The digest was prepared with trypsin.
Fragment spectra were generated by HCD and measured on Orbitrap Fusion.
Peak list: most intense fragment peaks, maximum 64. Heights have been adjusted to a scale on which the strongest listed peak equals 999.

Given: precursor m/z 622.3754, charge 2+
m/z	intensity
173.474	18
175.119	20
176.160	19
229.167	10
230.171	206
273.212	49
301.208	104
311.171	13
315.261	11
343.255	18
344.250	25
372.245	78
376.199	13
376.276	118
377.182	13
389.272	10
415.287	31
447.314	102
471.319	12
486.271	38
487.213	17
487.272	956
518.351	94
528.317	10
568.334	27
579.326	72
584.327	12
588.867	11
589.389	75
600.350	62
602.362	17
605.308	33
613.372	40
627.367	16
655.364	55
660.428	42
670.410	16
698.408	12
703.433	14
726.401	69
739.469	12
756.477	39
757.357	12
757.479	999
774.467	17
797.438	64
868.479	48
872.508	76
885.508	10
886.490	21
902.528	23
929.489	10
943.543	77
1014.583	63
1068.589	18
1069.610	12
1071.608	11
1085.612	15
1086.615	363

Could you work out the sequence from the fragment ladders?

Precursor neutral mass is 1242.736 Da (m/z 622.3754, charge state 2+).

y series | from C-terminus | start H2O + H+ (19.018):
y1 376.276: +357.258 = K(+229.16)
y2 447.314: +71.038 = A
y3 518.351: +71.037 = A
y4 589.389: +71.038 = A
y5 660.428: +71.039 = A
y6 757.479: +97.051 = P
y7 872.508: +115.029 = D
y8 943.543: +71.035 = A
What remains between the final y ion and the whole peptide (MH+)? 300.20 = A with the terminal +229.16

b ladder, starting at 1.007 for a proton, read from the N-terminus:
b1 301.208: +300.201 = A with the terminal +229.16
b2 372.245: +71.037 = A
b3 487.272: +115.027 = D
b4 584.327: +97.055 = P
b5 655.364: +71.037 = A
b6 726.401: +71.037 = A
b7 797.438: +71.037 = A
b8 868.479: +71.041 = A
Gap between the last b ion and the whole peptide (MH+, less water): 357.25 = K(+229.16)

So the match is [TMT6plex]-AADPAAAAK[TMT6plex], and its mass works out to 1242.734 Da.

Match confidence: 99%
Fragment assignments:
cleaved tag: 230.171
a(1): 273.212
b(1): 301.208
int PAAA: 311.171
a(2): 344.250
b(2): 372.245
y(1): 376.276
y(2): 447.314
b(3): 487.272
y(3): 518.351
b(4): 584.327
y(4): 589.389
precursor-H2O^2: 613.372
a(5): 627.367
b(5): 655.364
y(5): 660.428
a(6): 698.408
b(6): 726.401
y(6): 757.479
b(7): 797.438
b(8): 868.479
y(7): 872.508
y(8): 943.543